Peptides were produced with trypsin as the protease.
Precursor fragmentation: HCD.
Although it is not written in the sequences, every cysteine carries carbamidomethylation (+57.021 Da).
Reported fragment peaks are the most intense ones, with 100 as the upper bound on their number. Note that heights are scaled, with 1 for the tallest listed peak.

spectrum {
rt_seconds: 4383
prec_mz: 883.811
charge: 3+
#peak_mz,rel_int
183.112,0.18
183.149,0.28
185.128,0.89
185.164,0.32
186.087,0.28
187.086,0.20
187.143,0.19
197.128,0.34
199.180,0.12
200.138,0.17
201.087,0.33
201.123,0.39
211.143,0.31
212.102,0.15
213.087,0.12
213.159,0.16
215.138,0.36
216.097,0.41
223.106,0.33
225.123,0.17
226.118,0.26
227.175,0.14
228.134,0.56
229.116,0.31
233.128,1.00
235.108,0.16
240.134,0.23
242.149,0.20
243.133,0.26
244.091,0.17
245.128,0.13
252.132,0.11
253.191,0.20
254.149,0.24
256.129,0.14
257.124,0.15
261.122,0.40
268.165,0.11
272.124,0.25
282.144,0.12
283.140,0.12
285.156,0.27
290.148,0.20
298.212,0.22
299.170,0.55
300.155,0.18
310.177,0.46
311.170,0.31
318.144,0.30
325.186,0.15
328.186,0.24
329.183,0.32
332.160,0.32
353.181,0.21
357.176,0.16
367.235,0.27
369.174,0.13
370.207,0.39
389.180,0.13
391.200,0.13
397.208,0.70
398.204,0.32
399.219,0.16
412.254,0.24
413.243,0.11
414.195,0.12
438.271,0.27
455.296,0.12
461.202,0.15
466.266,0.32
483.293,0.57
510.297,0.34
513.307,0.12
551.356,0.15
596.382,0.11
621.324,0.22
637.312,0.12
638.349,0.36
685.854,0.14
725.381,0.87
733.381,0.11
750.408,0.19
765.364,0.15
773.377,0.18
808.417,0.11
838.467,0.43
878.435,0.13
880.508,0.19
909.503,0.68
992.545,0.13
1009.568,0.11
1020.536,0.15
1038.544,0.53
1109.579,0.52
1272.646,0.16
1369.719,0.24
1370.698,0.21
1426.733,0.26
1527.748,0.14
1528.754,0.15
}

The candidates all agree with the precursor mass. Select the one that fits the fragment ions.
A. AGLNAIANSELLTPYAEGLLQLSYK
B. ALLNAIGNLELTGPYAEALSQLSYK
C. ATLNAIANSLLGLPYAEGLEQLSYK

B, i.e. ALLNAIGNLELTGPYAEALSQLSYK.

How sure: confident
Explained peaks: 185.13 b2 | 242.15 int. AIG | 256.13 int. TGP | 272.12 int. AEA | 285.16 int. IGN | 298.21 b3 | 299.17 int. LNA | 310.18 y2 | 311.17 y5-NH3++ | 318.14 int. GPY | 329.18 int. LSQ | 332.16 int. PYA | 357.18 int. NLE | 389.18 int. GPYA | 397.21 y3 | 412.25 b4 | 414.20 int. GNLE | 455.30 a5 | 461.20 int. PYAE | 466.27 b5-NH3 | 483.29 b5 | 510.30 y4 | 596.38 b6 | 621.32 y5-NH3 | 638.35 y5 | 725.38 y6 | 750.41 b8-NH3 | 838.47 y7 | 909.50 y8 | 992.55 b10-NH3 | 1009.57 b10 | 1020.54 y9-H2O | 1038.54 y9 | 1109.58 y10 | 1272.65 y11 | 1426.73 y13